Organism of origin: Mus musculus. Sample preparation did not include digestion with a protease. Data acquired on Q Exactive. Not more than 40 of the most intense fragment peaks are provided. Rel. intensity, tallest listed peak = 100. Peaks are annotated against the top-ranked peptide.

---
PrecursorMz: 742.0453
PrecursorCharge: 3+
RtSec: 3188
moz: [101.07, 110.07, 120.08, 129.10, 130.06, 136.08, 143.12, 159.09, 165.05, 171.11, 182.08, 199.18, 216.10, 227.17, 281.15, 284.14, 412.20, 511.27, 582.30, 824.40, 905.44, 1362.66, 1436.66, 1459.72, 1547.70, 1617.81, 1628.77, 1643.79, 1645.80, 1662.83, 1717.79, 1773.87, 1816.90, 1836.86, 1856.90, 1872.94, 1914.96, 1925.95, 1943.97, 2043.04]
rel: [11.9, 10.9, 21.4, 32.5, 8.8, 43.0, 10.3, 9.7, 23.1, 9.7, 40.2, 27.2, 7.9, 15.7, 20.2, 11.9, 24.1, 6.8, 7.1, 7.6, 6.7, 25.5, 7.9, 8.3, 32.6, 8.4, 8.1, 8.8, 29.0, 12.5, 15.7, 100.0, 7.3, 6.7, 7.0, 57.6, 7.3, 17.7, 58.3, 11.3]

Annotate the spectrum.
1773.87 = b15; 1943.97 = b17; 1872.94 = b16; 136.08 = imm. Y; 182.08 = y1; 1645.80 = b14; 199.18 = a2; 1362.66 = b12; 412.20 = QPW internal; 120.08 = imm. F; 281.15 = y2; 1925.95 = b17-18; 227.17 = b2; 284.14 = PW internal; 101.07 = imm. Q; 2043.04 = b18; 143.12 = LG-28 internal; 171.11 = LG internal; 159.09 = imm. W; 1617.81 = a14; 1459.72 = b13; 1628.77 = b14-17; 216.10 = SQ internal; 582.30 = PWQVA internal; 511.27 = PWQV internal; 905.44 = b8

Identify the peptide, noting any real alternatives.
  ILGGFKC[Carbamidomethyl]EKNSQPWQVAVY - 0.99

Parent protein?
Kallikrein 1-related peptidase b22 (Klk1b22, P15948), residues 25 to 43.